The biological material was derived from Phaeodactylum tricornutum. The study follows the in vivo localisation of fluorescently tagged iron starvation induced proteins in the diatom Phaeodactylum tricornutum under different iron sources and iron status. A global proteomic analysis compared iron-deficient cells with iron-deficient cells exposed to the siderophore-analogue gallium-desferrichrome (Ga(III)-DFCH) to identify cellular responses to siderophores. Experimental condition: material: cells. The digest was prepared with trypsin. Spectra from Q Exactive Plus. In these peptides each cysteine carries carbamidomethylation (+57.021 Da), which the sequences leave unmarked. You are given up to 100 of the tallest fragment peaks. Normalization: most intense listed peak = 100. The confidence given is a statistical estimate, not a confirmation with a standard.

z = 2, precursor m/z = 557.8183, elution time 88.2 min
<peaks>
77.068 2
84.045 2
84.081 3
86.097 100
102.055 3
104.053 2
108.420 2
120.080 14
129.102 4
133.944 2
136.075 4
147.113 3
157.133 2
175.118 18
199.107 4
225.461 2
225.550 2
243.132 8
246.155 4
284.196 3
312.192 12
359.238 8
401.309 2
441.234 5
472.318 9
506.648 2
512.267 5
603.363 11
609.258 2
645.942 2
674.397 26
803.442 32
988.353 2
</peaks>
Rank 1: (fo)-VALEAMILAR (90%)
Calculated monoisotopic mass: 1113.6216 Da; Precursor mass error: +0.4 ppm; Bond coverage: 8 of 9; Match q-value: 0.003; Protein's organism: Phaeodactylum tricornutum
Ions assigned:
* 175.118 = y1
* 246.155 = y2
* 359.238 = y3
* 472.318 = y4
* 603.363 = y5
* 674.397 = y6
* 803.442 = y7
* 199.107 = b2
* 312.192 = b3
* 441.234 = b4
* 512.267 = b5
* 284.196 = a3
* 243.132 = internal LE
* 84.045 = Imm-E-H2O
* 86.097 = Imm-L/I
* 102.055 = Imm-E
* 104.053 = Imm-M